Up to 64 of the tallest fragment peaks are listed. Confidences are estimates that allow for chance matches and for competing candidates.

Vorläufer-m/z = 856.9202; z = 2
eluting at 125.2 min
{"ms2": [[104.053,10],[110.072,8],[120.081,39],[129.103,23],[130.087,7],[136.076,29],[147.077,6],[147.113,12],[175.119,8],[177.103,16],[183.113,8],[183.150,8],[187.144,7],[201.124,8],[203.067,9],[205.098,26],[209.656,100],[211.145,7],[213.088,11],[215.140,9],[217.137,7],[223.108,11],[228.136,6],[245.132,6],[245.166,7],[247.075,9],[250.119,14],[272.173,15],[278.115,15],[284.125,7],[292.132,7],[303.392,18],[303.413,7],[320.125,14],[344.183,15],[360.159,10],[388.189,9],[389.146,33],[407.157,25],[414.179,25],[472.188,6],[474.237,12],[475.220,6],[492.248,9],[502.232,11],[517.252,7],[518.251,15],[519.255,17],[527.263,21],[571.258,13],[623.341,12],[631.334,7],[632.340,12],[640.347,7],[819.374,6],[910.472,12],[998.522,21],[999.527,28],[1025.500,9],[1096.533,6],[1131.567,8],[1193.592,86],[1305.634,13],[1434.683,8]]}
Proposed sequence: GFDSIPADMGVTFVEK (99%)
PTMs: none; Calculated mass: 1711.8127 Da; Share of listed intensity explained: 39%; Bonds covered: 9 of 15; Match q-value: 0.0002; Source protein: RH49330p (Sccpdh2, Q9VG81); Measured neutral mass: 1711.826 Da; Termini: one end was not made by the enzyme; Order taken from the database: G1-F2, M9-V11, T12-E15
Peak assignments: {"104.053": "immonium M", "120.081": "immonium F", "129.103": "y1-H2O", "130.087": "y1-NH3", "147.113": "y1", "177.103": "a2", "205.098": "b2", "284.125": "PAD internal", "292.132": "a3", "320.125": "b3", "389.146": "b4-H2O", "407.157": "b4", "472.188": "PADMG internal", "502.232": "b5-H2O", "571.258": "PADMGV internal", "623.341": "y5", "910.472": "y8", "1025.500": "y9", "1096.533": "y10", "1193.592": "y11"}

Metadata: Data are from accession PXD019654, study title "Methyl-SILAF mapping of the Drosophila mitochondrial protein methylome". The sample originates from Drosophila melanogaster. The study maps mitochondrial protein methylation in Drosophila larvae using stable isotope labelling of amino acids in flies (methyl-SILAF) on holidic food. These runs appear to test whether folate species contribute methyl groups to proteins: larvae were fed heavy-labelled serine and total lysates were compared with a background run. Protein cleavage by trypsin. Ion dissociation was performed by HCD.